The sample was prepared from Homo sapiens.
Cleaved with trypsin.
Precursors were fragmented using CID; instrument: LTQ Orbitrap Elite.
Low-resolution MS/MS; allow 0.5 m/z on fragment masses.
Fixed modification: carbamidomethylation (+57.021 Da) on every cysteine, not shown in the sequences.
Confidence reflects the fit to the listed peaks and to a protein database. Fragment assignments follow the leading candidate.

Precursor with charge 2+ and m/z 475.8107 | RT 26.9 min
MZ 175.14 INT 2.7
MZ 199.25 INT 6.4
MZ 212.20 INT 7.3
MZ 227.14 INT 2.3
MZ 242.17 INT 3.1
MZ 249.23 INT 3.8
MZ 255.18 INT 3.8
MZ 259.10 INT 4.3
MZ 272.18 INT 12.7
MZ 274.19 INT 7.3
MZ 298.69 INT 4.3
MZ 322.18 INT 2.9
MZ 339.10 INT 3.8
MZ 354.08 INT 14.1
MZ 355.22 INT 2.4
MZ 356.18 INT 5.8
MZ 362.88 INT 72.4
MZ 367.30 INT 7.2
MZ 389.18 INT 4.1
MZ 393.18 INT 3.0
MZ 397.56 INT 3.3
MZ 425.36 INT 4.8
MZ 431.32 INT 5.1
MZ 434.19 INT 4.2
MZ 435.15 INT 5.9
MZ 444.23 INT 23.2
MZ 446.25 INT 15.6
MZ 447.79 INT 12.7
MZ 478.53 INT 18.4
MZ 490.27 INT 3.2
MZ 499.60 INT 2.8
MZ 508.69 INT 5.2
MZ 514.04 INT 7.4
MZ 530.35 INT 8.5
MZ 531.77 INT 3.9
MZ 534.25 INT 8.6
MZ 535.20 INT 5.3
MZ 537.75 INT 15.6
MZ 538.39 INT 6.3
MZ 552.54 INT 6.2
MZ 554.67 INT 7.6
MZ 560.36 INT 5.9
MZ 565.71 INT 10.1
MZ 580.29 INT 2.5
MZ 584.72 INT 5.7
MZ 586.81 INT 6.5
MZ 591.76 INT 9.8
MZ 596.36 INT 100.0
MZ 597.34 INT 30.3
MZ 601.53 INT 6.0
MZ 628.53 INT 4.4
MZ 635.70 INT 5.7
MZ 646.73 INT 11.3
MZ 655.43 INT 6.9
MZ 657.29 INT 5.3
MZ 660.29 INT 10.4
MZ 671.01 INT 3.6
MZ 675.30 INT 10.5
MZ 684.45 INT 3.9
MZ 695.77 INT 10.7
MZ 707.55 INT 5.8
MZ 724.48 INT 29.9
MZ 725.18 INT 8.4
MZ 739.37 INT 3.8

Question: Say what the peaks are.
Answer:
- y5, 596.36
- y6^2+, 362.88
- y5 M+1, 597.34
- y6, 724.48
- y2, 272.18
- a2, 199.25
- y2-17, 255.18
- y1, 175.14
- b2, 227.14

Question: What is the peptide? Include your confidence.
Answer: {"LIKPINPR": "99%"}

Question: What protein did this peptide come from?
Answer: Vitamin K-dependent protein S (PROS1, P07225), residues 438 to 445.

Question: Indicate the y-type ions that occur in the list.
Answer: y1, y2, y5 and y6.

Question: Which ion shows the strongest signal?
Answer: What appears at m/z 596.36 is y5, namely the last 5 residues (PINPR), charge 1+.